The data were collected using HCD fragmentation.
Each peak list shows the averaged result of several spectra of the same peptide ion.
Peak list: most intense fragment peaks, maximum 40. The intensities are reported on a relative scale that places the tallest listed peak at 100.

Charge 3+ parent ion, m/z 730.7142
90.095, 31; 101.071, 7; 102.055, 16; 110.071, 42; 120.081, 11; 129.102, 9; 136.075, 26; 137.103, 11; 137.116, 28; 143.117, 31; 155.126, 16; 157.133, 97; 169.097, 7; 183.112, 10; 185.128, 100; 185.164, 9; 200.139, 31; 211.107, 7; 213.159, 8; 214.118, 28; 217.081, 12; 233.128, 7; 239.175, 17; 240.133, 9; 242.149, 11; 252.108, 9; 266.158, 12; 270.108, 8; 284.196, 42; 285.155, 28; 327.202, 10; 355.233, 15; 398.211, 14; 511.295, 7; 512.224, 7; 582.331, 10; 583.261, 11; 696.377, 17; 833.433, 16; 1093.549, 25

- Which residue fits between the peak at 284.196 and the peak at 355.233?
  Spacing 71.037 -> alanine (A), residue mass 71.037.

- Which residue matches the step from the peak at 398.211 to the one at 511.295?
  The match is leucine or isoleucine (L/I): gap 113.084, residue mass 113.084.

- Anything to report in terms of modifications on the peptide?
  Reportable modification: yes; a heavy SILAC label on K20.

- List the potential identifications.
    ALVAVNLASEEPYHNALNEK(+8) - almost certain, 99%

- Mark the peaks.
  185.128,b2
157.133,a2
110.071,imm(H)
284.196,b3
137.116,y1-H2O
214.118,int(VN)
285.155,int(AVN)
136.075,imm(Y)
1093.549,y9
696.377,y6
833.433,y7
102.055,imm(E)
155.126,y1
355.233,b4
398.211,y3
266.158,y2-H2O
217.081,int(SE)
583.261,int(PYHNA)
582.331,y5
327.202,int(VNL)
252.108,int(HN)
185.164,int(LV-CO)
213.159,int(LV)
511.295,y4
512.224,int(PYHN)

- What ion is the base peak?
  m/z 185.128: b2, the first 2 residues (AL), charge 1+.

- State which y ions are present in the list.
  y1, y3, y4, y5, y6, y7 and y9.